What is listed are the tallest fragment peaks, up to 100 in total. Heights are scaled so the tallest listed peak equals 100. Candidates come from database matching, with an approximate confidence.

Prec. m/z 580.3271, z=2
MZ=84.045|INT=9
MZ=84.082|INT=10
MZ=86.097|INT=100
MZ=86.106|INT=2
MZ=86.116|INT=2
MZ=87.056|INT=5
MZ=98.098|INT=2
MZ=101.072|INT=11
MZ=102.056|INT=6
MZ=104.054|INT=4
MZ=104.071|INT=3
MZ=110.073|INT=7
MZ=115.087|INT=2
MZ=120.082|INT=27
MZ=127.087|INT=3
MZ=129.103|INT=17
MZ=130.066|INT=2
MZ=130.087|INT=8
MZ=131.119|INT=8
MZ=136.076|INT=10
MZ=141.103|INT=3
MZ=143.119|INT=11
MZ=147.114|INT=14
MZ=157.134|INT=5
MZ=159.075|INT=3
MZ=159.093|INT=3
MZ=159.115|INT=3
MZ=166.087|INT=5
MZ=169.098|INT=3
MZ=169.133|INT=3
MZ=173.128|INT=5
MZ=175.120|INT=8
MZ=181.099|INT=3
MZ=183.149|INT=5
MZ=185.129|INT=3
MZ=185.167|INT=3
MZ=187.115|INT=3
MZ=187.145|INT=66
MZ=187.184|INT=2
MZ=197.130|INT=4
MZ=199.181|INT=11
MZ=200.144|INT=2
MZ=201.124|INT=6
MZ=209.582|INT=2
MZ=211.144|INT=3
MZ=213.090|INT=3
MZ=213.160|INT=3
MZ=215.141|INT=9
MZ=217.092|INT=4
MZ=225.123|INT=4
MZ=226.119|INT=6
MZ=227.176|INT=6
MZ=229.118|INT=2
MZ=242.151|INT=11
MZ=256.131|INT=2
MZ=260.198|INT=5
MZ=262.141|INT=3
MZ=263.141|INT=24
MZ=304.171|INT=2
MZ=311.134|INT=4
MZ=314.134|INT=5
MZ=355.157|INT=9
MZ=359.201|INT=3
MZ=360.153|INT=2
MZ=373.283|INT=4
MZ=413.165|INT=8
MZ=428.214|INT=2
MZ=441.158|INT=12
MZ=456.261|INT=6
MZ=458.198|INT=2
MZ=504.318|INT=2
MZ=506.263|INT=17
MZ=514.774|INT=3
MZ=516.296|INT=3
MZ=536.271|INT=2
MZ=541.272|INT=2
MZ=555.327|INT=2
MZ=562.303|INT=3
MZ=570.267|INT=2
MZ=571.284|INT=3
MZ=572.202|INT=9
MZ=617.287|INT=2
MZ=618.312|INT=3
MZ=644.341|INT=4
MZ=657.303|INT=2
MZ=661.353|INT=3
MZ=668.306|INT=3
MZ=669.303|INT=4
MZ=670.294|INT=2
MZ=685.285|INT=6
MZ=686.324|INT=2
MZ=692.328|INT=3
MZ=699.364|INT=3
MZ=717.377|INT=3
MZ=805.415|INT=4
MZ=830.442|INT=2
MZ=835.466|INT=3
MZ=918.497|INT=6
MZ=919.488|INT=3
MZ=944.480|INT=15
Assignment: LQLLE[Carbamidomethyl]PFDK - 75%
Measured neutral mass: 1158.640 Da
What each peak is: {"84.045": "imm(Q-17)", "84.082": "imm(K-17)", "86.097": "imm(L/I)", "101.072": "imm(Q)", "120.082": "imm(F)", "129.103": "y1-18", "130.087": "y1-17", "147.114": "y1", "225.123": "b2-17", "242.151": "b2", "262.141": "y2", "506.263": "y4", "514.774": "y8-18^2+", "692.328": "y5", "805.415": "y6", "918.497": "y7"}

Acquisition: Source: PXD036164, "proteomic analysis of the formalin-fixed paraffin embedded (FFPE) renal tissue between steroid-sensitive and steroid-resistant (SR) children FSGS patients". Material from Homo sapiens was analysed. Sample details: material: kidney biopsy, formalin-fixed paraffin-embedded; clinical group: focal segmental glomerulosclerosis (children). Cleavage enzyme: trypsin. Which instrument and fragmentation? Q Exactive HF and HCD.